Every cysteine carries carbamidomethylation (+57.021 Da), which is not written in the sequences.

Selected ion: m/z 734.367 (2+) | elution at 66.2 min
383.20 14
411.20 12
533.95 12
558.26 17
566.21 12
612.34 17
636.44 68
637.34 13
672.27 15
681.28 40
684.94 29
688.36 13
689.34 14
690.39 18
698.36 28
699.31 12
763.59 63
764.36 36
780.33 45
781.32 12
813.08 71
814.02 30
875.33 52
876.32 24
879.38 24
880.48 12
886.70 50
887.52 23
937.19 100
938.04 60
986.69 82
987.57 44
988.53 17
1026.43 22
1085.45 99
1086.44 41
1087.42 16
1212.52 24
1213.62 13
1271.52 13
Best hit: VK[+27.9949]WFVVDEFDR, about even / [+27.9949]-VKWFVVDEFDR, about even
These differ only in where the modification sits.
Species: Trypanosoma cruzi
Assignments (best match):
  566.21 y(4)
  681.28 y(5)
  684.94 y(10)^2
  688.36 b(5)
  780.33 y(6)
  781.32 y(6) iso1
  879.38 y(7)
  880.48 y(7) iso1
  1026.43 y(8)
  1212.52 y(9)
  1213.62 y(9) iso1

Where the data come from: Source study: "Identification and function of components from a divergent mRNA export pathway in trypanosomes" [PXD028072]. The sample is from Trypanosoma cruzi Dm28c. The digest was prepared with trypsin. Spectra from LTQ Orbitrap XL ETD. MS2 resolution: low (0.5 m/z tolerance).